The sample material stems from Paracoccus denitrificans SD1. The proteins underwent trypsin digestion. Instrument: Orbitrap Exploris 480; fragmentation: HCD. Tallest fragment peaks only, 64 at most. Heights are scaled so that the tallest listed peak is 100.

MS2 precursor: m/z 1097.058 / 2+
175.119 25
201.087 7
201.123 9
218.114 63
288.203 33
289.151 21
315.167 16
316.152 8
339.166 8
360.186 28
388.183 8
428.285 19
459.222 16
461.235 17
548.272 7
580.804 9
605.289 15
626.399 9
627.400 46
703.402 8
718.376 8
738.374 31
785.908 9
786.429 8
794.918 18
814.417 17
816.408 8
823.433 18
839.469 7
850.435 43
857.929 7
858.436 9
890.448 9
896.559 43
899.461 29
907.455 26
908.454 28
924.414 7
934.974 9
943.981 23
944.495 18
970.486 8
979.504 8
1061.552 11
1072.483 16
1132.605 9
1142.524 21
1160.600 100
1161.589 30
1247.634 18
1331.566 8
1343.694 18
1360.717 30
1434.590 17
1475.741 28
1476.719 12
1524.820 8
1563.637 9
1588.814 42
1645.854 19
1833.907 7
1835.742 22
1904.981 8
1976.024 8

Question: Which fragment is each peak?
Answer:
218.11 → y(2) +AQ
289.15 → y(3) +A
360.19 → y(4) +A
461.24 → y(5) +T
548.27 → y(6) +S
605.29 → y(7) +G
718.38 → y(8) +L
1132.61 → y(12)
1343.69 → y(15) +GPG
428.29 → b(4)
703.40 → b(7) +SST
850.44 → b(8) +M(ox)
907.46 → b(9) +G
1160.60 → b(12) +PGV
580.80 → b(12)^2
1247.63 → b(13) +S
1360.72 → b(14) +L
1475.74 → b(15) +D
738.37 → b(15)^2
1588.81 → b(16) +L
794.92 → b(16)^2
1645.85 → b(17) +G
823.43 → b(17)^2
1833.91 → b(19) +ST
1904.98 → b(20) +A
1976.02 → b(21) +A
201.09 → y(2)-NH3
1524.82 → b(16)-CH4SO
785.91 → b(16)-H2O^2
814.42 → b(17)-H2O^2
857.93 → b(18)-H2O^2
858.44 → b(18)-NH3^2
908.45 → b(19)-H2O^2
943.98 → b(20)-H2O^2
979.50 → b(21)-H2O^2
201.12 → int(SI)
315.17 → int(TAAA)
316.15 → int(SLD)

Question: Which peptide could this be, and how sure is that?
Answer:
* KVSISSTM(ox)GPGVSLDLGSTAAAQ, probability 99%

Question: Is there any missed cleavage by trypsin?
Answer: The peptide has 1, after K1.